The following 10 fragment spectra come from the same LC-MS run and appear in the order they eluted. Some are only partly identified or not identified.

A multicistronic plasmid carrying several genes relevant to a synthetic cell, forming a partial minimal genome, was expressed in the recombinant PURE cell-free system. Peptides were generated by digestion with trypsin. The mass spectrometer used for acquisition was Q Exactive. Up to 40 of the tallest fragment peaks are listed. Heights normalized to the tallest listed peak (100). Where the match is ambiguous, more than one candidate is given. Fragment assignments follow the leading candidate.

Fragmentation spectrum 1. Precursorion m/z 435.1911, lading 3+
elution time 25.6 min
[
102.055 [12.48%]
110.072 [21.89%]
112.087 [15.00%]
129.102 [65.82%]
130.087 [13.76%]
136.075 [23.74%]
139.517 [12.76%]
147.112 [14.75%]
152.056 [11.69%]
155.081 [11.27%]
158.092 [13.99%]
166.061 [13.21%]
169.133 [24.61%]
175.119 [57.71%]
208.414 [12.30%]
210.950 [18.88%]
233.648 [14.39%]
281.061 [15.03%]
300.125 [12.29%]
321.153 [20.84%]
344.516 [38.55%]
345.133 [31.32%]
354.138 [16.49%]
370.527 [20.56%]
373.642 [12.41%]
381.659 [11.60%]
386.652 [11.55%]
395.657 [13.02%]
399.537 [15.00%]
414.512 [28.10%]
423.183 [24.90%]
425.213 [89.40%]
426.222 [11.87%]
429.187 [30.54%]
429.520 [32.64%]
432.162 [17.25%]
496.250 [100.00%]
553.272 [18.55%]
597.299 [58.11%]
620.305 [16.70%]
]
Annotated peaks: a1 102.055 | immonium R-NH3 112.087 | immonium Y 136.075 | y1-NH3 158.092 | y1 175.119 | y2-NH3 321.153 | b6-H2O++ 345.133 | b6++ 354.138 | b7-H2O++ 395.657 | y3 425.213 | precursor-H2O+++ 429.187 | precursor-NH3+++ 429.520 | y4 496.250 | y5 597.299
Top hit: EAQKPDTASYR with a calcium ion in place of two protons (+37.947 Da) (unlocalised)
Reliability: toss-up

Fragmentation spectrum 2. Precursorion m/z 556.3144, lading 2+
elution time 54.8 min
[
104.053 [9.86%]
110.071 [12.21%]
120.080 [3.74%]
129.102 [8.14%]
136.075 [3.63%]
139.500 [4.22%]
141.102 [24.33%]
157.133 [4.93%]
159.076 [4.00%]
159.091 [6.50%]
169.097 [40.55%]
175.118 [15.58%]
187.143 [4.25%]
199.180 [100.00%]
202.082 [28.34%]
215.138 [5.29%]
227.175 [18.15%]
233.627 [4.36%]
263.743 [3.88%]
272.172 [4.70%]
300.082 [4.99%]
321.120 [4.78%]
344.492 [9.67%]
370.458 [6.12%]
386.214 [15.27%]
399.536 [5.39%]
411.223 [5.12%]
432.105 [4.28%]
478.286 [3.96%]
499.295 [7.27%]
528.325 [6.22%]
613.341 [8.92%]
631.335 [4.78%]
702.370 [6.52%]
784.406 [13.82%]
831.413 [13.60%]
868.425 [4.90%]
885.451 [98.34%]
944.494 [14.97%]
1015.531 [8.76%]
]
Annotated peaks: int. TG 159.076 | y1 175.118 | int. IT-CO 187.143 | a2 199.180 | int. IT 215.138 | b2 227.175 | y2 272.172 | y3 386.214 | y7 784.406 | y8-NH3 868.425 | y8 885.451
Top hit: LITGNNLNPR
Reliability: near certain
Bond coverage: 5 of 9 | Protein match: CDP-diacylglycerol--serine O-phosphatidyltransferase PssA (pssA, P23830)

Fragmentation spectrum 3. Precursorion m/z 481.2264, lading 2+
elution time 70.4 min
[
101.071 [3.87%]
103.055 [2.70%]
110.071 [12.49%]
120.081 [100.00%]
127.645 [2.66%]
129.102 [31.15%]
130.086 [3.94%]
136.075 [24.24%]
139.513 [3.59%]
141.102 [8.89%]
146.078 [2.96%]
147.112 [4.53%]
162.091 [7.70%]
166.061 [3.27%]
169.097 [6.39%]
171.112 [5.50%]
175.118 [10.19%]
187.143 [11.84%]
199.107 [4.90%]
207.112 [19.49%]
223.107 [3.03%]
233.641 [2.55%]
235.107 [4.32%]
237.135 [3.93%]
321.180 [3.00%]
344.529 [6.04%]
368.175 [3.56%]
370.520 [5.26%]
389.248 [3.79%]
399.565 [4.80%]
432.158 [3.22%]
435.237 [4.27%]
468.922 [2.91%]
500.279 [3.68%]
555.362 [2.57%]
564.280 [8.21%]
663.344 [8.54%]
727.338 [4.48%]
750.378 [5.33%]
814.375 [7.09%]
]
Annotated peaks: immonium F 120.081 | immonium Y 136.075 | y1 175.118 | a2 207.112 | b2 235.107 | y3 435.237 | y4-CH4SO 500.279 | y4 564.280 | y5-CH4SO 663.344 | y5 727.338 | y6-CH4SO 750.378 | y6 814.375
Top hit: FSYEM[+15.9949]IR
Reliability: very likely
Bond coverage: 5 of 6 | Protein match: Glycerol-3-phosphate acyltransferase (plsB, P58130)

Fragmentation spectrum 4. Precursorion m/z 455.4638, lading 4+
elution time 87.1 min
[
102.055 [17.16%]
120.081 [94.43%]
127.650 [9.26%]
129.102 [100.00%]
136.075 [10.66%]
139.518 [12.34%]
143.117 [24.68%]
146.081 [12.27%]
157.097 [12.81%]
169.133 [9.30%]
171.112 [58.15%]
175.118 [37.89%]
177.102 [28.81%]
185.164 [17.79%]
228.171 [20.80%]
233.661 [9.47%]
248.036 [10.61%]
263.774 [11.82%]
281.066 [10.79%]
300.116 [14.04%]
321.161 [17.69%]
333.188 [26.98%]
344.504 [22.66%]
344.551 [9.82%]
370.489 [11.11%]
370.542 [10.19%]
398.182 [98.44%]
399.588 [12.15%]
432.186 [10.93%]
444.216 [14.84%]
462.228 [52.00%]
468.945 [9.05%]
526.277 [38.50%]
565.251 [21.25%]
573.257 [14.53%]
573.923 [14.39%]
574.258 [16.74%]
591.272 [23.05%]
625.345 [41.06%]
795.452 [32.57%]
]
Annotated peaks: immonium E 102.055 | immonium F 120.081 | a2 129.102 | b2 157.097 | y1 175.118 | y3 333.188 | y4-H2O 444.216 | y4 462.228 | y5-H2O 573.257 | y15+++ 573.923 | y15+++ 13C 574.258 | y5 591.272
Top hit: VGFFNPIASEKEEGTR, carrying a calcium ion in place of two protons (+37.947 Da) at an undetermined site
Reliability: toss-up

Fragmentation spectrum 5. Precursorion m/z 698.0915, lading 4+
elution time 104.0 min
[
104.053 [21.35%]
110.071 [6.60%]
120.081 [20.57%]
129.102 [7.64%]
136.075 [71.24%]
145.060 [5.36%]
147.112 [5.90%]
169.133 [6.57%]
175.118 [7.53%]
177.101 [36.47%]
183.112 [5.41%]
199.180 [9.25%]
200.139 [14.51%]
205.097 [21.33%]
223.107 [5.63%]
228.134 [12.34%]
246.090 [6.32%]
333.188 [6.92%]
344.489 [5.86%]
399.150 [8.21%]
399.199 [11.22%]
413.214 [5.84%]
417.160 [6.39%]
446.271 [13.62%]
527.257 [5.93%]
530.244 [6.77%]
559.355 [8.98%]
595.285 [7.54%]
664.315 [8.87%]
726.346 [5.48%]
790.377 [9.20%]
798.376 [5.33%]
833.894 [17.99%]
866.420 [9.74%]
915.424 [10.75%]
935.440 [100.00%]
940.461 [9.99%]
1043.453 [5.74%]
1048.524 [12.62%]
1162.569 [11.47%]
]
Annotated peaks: immonium H 110.071 | immonium F 120.081 | y1-H2O 129.102 | immonium Y 136.075 | int. SG 145.060 | y1 147.112 | a2 177.101 | b2 205.097 | y3 399.199 | int. DDSV 417.160 | y4 527.257 | y5 664.315 | y12++ 726.346 | y14++ 790.377 | y15++ 833.894 | y16++ 915.424 | y7 940.461
Top hit: GFIIDDSVLYSGASLN[-17.0265]DVYLHQHDK
Reliability: long shot

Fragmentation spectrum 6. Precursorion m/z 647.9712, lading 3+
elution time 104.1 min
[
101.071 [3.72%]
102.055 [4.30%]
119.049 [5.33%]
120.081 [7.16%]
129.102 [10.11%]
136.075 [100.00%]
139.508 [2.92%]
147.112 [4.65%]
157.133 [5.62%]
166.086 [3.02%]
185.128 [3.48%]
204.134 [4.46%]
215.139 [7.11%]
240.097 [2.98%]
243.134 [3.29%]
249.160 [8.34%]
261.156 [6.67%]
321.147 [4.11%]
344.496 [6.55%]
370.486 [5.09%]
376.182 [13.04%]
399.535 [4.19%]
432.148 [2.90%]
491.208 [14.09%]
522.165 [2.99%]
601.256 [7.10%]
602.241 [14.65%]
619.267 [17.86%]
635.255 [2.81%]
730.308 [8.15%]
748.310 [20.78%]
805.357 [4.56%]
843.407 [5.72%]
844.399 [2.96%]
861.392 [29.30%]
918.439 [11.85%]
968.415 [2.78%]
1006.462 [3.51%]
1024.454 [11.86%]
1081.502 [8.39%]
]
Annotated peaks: immonium Q 101.071 | immonium E 102.055 | y1-H2O 129.102 | immonium Y 136.075 | y1 147.112 | int. AL-CO 157.133 | int. AL 185.128 | y2 204.134 | int. LE-CO 215.139 | int. LE 243.134 | y3 261.156 | y4 376.182 | y5 491.208 | b2 522.165 | y6-H2O 601.256 | y6-NH3 602.241 | y6 619.267 | b3 635.255 | y7 748.310 | b5 805.357 | y8 861.392 | b6 918.439 | y9 1024.454 | b7 1081.502
Top hit: IC[+305.0682]IVALYLEQDDGGK
Reliability: very likely
Bond coverage: 12 of 14 | Protein match: CDP-diacylglycerol--serine O-phosphatidyltransferase PssA (pssA, P23830)

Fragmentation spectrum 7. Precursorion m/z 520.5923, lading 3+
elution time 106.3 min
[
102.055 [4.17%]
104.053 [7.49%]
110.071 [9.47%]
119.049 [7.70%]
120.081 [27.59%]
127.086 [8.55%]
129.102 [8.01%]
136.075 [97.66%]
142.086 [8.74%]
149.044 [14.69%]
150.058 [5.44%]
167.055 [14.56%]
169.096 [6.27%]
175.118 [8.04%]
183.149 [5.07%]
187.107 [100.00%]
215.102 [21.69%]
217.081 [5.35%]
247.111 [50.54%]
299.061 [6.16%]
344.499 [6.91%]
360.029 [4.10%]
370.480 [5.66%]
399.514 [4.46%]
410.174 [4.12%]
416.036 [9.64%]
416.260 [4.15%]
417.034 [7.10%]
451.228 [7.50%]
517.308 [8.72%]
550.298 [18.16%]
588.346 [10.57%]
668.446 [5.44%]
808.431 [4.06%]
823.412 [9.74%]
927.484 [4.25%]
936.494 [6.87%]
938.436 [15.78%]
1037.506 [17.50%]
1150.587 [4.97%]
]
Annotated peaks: immonium E 102.055 | immonium M 104.053 | immonium H 110.071 | immonium Y 136.075 | y1 150.058 | a2 187.107 | b2 215.102 | y2 247.111 | y3 410.174 | b8 938.436 | b9 1037.506 | b10 1150.587
Top hit: DVLMEHVNVLYPM
Reliability: near certain
Bond coverage: 6 of 12 | Protein match: Glycerol-3-phosphate acyltransferase (plsB, P58130)

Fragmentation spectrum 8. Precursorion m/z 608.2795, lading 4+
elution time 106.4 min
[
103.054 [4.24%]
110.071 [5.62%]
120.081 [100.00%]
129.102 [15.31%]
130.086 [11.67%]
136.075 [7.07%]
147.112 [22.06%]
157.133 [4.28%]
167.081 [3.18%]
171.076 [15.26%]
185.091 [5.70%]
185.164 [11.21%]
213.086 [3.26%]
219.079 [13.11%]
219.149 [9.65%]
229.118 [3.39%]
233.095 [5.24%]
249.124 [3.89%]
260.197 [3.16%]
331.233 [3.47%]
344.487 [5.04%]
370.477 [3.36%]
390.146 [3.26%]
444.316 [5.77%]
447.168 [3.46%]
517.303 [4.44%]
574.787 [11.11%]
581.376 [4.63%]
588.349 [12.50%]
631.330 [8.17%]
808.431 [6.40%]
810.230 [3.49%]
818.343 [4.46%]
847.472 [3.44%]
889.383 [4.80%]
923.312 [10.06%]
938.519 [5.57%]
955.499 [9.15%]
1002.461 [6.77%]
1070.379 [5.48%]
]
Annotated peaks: immonium H 110.071 | immonium F 120.081 | y1-H2O 129.102 | y1-NH3 130.086 | y1 147.112 | a2 219.079 | int. ID 229.118 | y2 260.197 | y3 331.233 | y4 444.316 | y10++ 574.787 | y5 581.376 | y11++ 631.330 | b8 810.230 | y7 847.472 | b9 923.312 | b10 1070.379
Top hit: DMGGLPDALFVIDADHEHIAIK and an iron(III) ion in place of three protons (+52.911 Da), position not fixed by the fragments
Reliability: very likely
Protein match: Small ribosomal subunit protein uS2 (rpsB, P0A7V2)

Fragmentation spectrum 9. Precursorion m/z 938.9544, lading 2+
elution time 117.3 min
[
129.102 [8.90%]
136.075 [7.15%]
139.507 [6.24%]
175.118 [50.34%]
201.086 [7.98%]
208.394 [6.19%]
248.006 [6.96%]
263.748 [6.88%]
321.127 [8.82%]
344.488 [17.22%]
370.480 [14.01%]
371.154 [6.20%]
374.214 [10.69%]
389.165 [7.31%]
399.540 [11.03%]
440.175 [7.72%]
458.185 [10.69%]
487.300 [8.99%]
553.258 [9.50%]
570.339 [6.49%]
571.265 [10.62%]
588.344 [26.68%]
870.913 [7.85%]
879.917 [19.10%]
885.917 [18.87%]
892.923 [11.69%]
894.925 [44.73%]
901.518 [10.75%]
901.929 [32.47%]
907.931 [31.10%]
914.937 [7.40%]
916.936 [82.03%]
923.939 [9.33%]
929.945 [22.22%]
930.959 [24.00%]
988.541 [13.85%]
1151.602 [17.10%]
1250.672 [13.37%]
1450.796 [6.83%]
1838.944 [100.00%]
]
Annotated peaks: immonium Y 136.075 | y1 175.118 | y3 374.214 | y4 487.300 | y5-H2O 570.339 | y5 588.344 | y8 901.518 | precursor-H2O++ 929.945 | y9 988.541 | y10 1151.602 | y11 1250.672 | y13 1450.796
Top hit: STAESIVYSALETLAQR, carrying a potassium ion in place of a proton (+37.956 Da) at an undetermined site
Reliability: very likely
Protein match: Small ribosomal subunit protein uS7 (rpsG, P66607)

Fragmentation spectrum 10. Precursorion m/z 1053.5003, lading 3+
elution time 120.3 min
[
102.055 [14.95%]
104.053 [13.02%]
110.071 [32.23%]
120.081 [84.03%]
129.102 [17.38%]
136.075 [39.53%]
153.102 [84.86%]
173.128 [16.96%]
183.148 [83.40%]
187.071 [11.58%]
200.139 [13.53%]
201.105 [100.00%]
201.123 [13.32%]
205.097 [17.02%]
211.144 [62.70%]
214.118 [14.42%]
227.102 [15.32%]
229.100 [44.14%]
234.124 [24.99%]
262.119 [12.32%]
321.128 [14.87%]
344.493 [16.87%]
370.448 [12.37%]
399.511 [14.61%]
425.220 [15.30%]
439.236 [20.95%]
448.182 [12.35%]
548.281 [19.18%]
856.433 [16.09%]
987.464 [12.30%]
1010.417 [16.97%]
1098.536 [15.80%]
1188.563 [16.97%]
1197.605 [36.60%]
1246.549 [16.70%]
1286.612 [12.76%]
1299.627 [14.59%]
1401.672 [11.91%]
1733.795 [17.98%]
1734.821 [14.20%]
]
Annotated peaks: nothing assigned
Top hit: unidentified